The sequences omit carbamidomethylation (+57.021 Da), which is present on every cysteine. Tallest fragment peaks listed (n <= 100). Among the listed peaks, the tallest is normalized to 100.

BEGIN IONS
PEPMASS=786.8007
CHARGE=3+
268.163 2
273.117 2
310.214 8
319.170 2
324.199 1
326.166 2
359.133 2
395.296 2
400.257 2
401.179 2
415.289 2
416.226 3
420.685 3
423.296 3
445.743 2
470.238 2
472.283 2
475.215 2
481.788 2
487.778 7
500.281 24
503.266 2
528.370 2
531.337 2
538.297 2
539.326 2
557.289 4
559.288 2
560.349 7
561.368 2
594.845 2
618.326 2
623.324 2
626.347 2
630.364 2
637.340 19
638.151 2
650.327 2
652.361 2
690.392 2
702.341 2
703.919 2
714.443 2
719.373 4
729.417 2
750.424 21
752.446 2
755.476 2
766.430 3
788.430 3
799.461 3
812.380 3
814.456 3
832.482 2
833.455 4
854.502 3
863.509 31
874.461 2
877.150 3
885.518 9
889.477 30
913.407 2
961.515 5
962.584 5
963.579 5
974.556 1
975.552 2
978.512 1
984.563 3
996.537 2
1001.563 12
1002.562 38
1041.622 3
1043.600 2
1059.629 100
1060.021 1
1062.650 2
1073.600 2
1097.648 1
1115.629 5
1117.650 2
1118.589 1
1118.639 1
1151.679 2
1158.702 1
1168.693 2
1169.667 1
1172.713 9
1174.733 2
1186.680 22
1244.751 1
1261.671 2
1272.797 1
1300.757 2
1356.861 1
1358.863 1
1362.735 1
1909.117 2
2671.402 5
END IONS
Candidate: KWTTTTLGLLAIPVIIHPIDR
Certainty: 99%
Modified residues: none; Molecular formula: C111H184N28O28; Theoretical neutral mass: 2357.3835 Da; Error: -1.4 ppm; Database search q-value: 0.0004; Protein: Mitochondrial fission process protein 1 (Mtfp1, Q9CRB8); Residues: 123-143; Taxon: Mus musculus; Precursor neutral mass: 2357.380 Da; Order not fixed by the main ion series: K1-T3, L7-G8, P18-R21
Ion assignments: 273.117 -> y2-NH3; 310.214 -> internal IPV; 319.170 -> y5^2; 416.226 -> b3; 423.296 -> internal IPVI; 481.788 -> y8^2; 500.281 -> y4; 618.326 -> b5; 637.340 -> y5; 690.392 -> b13-NH3^2; 702.341 -> b6-NH3; 719.373 -> b6; 750.424 -> y6; 814.456 -> b7-H2O; 863.509 -> y7; 889.477 -> b8; 962.584 -> y8; 963.579 -> y18-NH3^2; 984.563 -> b9-H2O; 1002.562 -> b9; 1041.622 -> y9-H2O; 1059.629 -> y9; 1097.648 -> b10-H2O; 1115.629 -> b10; 1169.667 -> b11-NH3; 1172.713 -> y10; 1186.680 -> b11

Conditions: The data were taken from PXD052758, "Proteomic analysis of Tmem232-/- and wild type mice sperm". The sample comes from Mus musculus. Sperm lysed in 8 M urea with protease inhibitors, sonicated, BCA-quantified, trypsin-digested, TMT-labelled; UPLC coupled to timsTOF Pro; MaxQuant search against UniProt mouse. Recorded for this sample: material: sperm from caudal epididymis; time: 8 weeks old; multiplexed genotypes: Tmem232 knockout and wild type. Proteins were cut into peptides with trypsin. Measurements were performed with timsTOF Pro as the instrument. Fragments with a clear isotope pattern were recalculated as singly charged ions.